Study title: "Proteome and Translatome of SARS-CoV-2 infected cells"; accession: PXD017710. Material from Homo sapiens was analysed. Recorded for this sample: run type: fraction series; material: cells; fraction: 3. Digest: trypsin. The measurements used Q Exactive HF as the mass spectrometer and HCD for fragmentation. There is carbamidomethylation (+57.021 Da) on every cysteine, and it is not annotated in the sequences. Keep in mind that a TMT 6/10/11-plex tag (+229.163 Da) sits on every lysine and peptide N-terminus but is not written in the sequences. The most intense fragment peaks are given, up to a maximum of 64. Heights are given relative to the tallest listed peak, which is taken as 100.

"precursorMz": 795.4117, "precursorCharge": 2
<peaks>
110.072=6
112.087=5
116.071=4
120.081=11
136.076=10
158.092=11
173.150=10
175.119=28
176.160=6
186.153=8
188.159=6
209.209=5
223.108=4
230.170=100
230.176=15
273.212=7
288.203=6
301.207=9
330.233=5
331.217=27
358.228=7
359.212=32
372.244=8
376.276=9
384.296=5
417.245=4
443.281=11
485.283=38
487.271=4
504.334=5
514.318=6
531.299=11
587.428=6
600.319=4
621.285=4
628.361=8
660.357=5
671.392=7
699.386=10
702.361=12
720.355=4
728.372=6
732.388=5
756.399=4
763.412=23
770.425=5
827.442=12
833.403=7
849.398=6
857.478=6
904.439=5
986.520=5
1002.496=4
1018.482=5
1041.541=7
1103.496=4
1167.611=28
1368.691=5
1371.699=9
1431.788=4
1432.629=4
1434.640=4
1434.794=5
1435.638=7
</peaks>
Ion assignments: 175.119 -> y1, 359.212 -> b1, 600.319 -> b4, 699.386 -> b5, 770.425 -> b6, 827.442 -> b7, 1041.541 -> b9, 158.092 -> y1-NH3, 485.283 -> y5-CH4SO, 756.399 -> y8-CH4SO, 1167.611 -> y13-CH4SO, 331.217 -> a1, 671.392 -> a5, 763.412 -> precursor-CH4SO++, 112.087 -> immonium R-NH3, 230.170 -> tag ion
Rank 1: EPSGVAGVDGM[Oxidation]LGR
Conf.: confident
Other candidates: none found
Molecular formula: C63[13C]4H113N18[15N]O23S; Mass error: +0.4 ppm; Cleavages seen: 7 of 13; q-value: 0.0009; Precursor neutral mass: 1588.809 Da; Stretches of unproven order: P2-G4, V8-D9, G10-G13